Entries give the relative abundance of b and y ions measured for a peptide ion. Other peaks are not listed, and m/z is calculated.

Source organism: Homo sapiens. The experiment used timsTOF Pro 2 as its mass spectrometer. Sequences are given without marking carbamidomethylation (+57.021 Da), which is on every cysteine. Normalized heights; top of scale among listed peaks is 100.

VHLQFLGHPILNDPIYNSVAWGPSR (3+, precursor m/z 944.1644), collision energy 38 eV
ion at 350.22, 14 "b3"
ion at 416.23, 76 "y4"
ion at 571.83, 60 "b10^2+"
ion at 602.30, 43 "y5"
ion at 625.35, 50 "b5"
ion at 628.37, 46 "b11^2+"
ion at 673.34, 38 "y6"
ion at 673.85, 16 "y12^2+"
ion at 685.39, 47 "b12^2+"
ion at 738.43, 30 "b6"
ion at 742.90, 100 "b13^2+"
ion at 772.41, 53 "y7"
ion at 791.43, 56 "b14^2+"
ion at 847.97, 43 "b15^2+"
ion at 859.44, 42 "y8"
ion at 932.51, 35 "b8"
ion at 949.99, 68 "y17^2+"
ion at 973.48, 35 "y9"
ion at 1030.04, 35 "b18^2+"
ion at 1047.03, 43 "y19^2+"
ion at 1115.09, 78 "b20^2+"
ion at 1136.55, 60 "y10"
ion at 1142.65, 22 "b10"
ion at 1208.13, 60 "b21^2+"
ion at 1241.14, 52 "y22^2+"
ion at 1249.63, 58 "y11"
ion at 1255.73, 28 "b11"
ion at 1297.68, 52 "y23^2+"
ion at 1346.69, 33 "y12"
ion at 1484.80, 29 "b13"

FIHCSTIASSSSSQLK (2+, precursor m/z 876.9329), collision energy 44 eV
ion at 398.22, 67 "b3"
ion at 562.32, 61 "y5"
ion at 649.35, 100 "y6"
ion at 823.42, 62 "y8"
ion at 859.41, 64 "b7"
ion at 1007.54, 65 "y10"
ion at 1017.48, 57 "b9"
ion at 1108.58, 71 "y11"
ion at 1195.62, 47 "y12"
ion at 1355.65, 24 "y13"

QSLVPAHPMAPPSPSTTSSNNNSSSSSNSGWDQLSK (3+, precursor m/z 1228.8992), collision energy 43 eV
ion at 428.25, 43 "b4"
ion at 475.29, 6 "y4"
ion at 776.39, 45 "y6"
ion at 1032.53, 49 "b10"
ion at 1043.95, 100 "y20^2+"
ion at 1121.52, 51 "y10"
ion at 1230.03, 28 "y24^2+"
ion at 1278.56, 51 "y25^2+"
ion at 1313.67, 30 "b13"
ion at 1327.08, 59 "y26^2+"
ion at 1382.62, 35 "y13"

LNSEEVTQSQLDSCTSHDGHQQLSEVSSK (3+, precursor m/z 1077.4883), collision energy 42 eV
ion at 315.17, 100 "b3"
ion at 444.21, 71 "b4"
ion at 573.25, 80 "b5"
ion at 672.32, 62 "b6"
ion at 773.37, 77 "b7"
ion at 1005.52, 44 "y9"
ion at 1016.43, 63 "b18^2+"
ion at 1142.58, 14 "y10"
ion at 1165.52, 39 "y21^2+"
ion at 1280.07, 46 "y23^2+"
ion at 1344.63, 68 "b12"

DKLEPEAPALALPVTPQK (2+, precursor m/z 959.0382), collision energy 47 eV
ion at 357.21, 84 "b3"
ion at 372.22, 66 "y3"
ion at 473.27, 66 "y4"
ion at 486.26, 42 "b4"
ion at 669.39, 58 "y6"
ion at 712.35, 58 "b6"
ion at 782.48, 41 "y7"
ion at 783.39, 44 "b7"
ion at 951.48, 91 "b9"
ion at 966.60, 100 "y9"
ion at 1134.69, 44 "y11"
ion at 1135.60, 45 "b11"
ion at 1205.73, 36 "y12"
ion at 1431.82, 34 "y14"
ion at 1545.85, 15 "b15"

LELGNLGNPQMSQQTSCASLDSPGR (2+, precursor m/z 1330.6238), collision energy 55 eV
ion at 416.23, 15 "y4"
ion at 527.28, 64 "b5"
ion at 640.37, 92 "b6"
ion at 697.39, 74 "b7"
ion at 802.41, 74 "y8"
ion at 811.43, 41 "b8"
ion at 962.44, 67 "y9"
ion at 1049.47, 78 "y10"
ion at 1150.52, 51 "y11"
ion at 1254.61, 70 "b12"
ion at 1278.57, 52 "y12"
ion at 1406.63, 95 "y13"
ion at 1493.66, 100 "y14"